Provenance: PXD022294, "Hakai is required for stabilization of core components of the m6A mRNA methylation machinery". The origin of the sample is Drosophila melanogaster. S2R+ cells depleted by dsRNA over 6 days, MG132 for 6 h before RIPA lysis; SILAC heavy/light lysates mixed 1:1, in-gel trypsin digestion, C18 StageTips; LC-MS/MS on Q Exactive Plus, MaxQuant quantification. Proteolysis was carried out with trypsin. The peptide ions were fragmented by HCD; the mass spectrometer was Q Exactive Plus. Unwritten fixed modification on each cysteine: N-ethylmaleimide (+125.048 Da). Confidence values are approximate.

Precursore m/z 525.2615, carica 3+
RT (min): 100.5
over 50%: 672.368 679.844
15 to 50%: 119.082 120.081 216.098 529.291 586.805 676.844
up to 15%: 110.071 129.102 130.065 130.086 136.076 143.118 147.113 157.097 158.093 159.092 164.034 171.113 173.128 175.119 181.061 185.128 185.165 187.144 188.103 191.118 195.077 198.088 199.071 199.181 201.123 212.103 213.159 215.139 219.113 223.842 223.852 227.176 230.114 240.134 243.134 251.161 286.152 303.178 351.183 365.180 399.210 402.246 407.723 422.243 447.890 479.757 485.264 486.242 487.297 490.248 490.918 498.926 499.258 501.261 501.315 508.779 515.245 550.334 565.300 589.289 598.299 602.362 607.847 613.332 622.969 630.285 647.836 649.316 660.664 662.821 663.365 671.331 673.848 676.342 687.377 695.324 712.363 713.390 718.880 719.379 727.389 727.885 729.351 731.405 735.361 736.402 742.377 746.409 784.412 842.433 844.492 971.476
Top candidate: SQWDVDRAELQAR (0.95); or SQWDVDRAELAQR (0.05)
Modifications: none; Formula: C66H104N22O23; Backbone bonds with an ion: 8 of 12; Precursor neutral mass: 1572.763 Da; Order taken from the database: S1-Q2, A8-E9, L10-A12
Explained peaks (best match):
- 175.119: y_1
- 487.297: y_4
- 687.377: y_6
- 422.243: y_7++
- 479.757: y_8++
- 529.291: y_9++
- 586.805: y_10++
- 679.844: y_11++
- 216.098: b_2
- 158.093: y_1-NH3
- 671.331: y_11-NH3++
- 735.361: y_12-NH3++
- 198.088: b_2-H2O
- 199.071: b_2-NH3
- 188.103: a_2
- 159.092: imm. W
Another precursor seems to contribute: TQEDRVIETVVQR/3 at m/z 524.95, with b_2 230.114, y_2 303.178, y_3 402.246, y_4 501.315, y_5 602.362, b_5 630.285, b_6 729.351, y_6 731.405, b_7 842.433, y_7 844.492, b_8 971.476